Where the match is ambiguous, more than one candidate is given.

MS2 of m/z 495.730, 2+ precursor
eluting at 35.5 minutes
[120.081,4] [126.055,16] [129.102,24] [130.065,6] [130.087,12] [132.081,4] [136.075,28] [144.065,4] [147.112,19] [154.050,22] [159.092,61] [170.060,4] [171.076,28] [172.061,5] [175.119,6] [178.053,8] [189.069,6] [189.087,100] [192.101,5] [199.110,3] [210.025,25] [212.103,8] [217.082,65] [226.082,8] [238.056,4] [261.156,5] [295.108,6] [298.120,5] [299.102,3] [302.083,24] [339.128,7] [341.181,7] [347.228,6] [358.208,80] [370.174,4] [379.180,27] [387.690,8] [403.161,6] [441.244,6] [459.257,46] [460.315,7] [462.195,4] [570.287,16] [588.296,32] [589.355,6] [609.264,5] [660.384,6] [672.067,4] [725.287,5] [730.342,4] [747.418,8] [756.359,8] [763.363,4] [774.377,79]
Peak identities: y1 (147.112) | y2 (261.156) | y3 (358.208) | y4 (459.257) | y5 (588.296) | y6 (774.377) | y6++ (387.690) | b2 (217.082) | b3 (403.161) | y1-H2O (129.102) | y1-NH3 (130.087) | y3-NH3 (341.181) | y4-H2O (441.244) | y5-H2O (570.287) | y6-H2O (756.359) | y6-NH3++ (379.180) | a2 (189.087) | int. PN (212.103) | Imm-W (159.092)
Call: SEWETPNK, probability 0.99
Modifications: none
Formula: C43H63N11O16
Monoisotopic mass: 989.4454 Da
Intensity explained: 67%
Neutral mass: 989.445 Da
Stretches of unproven order: S1-E2

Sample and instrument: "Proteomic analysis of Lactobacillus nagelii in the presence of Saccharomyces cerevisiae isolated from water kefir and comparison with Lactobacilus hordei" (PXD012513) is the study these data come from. Sample details: organism: Liquorilactobacillus hordei; strain: TMW 1.1822; material: whole culture cells; treatment: none (single culture); time: 10 hour; medium: water kefir medium. Protein cleavage by trypsin. The instrument was Q Exactive HF, and the fragmentation method was HCD.